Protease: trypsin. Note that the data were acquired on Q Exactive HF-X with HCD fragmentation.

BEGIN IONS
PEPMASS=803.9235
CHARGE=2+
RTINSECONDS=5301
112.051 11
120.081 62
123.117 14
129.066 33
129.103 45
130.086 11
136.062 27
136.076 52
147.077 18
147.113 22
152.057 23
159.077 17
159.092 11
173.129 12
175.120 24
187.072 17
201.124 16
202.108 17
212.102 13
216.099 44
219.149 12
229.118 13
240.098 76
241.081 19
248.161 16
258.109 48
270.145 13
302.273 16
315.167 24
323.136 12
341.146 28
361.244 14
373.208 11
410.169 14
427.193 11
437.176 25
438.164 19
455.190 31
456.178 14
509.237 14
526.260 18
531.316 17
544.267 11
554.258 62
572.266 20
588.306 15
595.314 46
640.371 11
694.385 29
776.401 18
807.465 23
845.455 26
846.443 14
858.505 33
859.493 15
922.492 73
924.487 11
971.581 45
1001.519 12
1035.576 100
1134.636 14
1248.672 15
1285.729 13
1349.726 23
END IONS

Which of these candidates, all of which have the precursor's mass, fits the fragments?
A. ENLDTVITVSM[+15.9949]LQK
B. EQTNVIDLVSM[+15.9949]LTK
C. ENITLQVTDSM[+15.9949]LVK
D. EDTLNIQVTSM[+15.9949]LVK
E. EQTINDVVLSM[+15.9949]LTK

B fits best. Count the b and y ions that match: 1 for A, 12 for B, 1 for C, 2 for D and 8 for E.

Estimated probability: 99%
Peak annotations: 1035.58 [y9], 240.10 [b2-18], 922.49 [y8], 554.26 [b5-18], 258.11 [b2], 595.31 [y5], 971.58 [y9-64], 129.10 [y1-18], 216.10 [internal TN], 455.19 [b4-18], 694.39 [y6], 341.15 [b3-18], 315.17 [internal TNV], 807.47 [y7], 1349.73 [y12], 147.11 [y1], 572.27 [b5], 241.08 [b2-17], 531.32 [y5-64], 201.12 [internal ID-28], 248.16 [y2], 1134.64 [y10], 456.18 [b4-17], 361.24 [y3], 229.12 [internal ID], 1285.73 [y12-64], 130.09 [y1-17]